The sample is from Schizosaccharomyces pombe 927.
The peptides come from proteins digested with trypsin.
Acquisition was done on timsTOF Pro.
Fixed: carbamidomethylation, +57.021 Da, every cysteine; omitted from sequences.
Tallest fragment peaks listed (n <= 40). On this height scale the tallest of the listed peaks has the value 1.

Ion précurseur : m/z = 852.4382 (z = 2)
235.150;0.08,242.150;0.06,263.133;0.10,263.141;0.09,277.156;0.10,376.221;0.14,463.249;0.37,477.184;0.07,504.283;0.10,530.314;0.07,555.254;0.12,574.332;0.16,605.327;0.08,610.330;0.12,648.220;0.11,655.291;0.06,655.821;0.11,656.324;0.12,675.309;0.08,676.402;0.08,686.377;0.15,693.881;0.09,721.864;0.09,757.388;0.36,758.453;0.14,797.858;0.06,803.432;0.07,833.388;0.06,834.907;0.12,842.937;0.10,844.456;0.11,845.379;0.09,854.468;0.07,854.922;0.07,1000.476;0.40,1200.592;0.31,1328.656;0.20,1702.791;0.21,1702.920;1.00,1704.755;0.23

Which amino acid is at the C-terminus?
Lysine, written K.

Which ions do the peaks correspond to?
y4 at 463.249; y5 at 610.330; y6 at 757.388; y8 at 1000.476; y10 at 1200.592; y11 at 1328.656; b2 at 263.141; b3 at 376.221; b4 at 504.283; b5 at 605.327; y11-H2O^2 at 655.821; y11-NH3^2 at 656.324; b6-H2O at 686.377; int LQ at 242.150; int YL at 277.156

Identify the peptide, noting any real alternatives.
* VYLQTVNEFFTQSK (near certain, 99%)

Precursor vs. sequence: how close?
A theoretical m/z of 852.4356 puts the error at +3.1 ppm.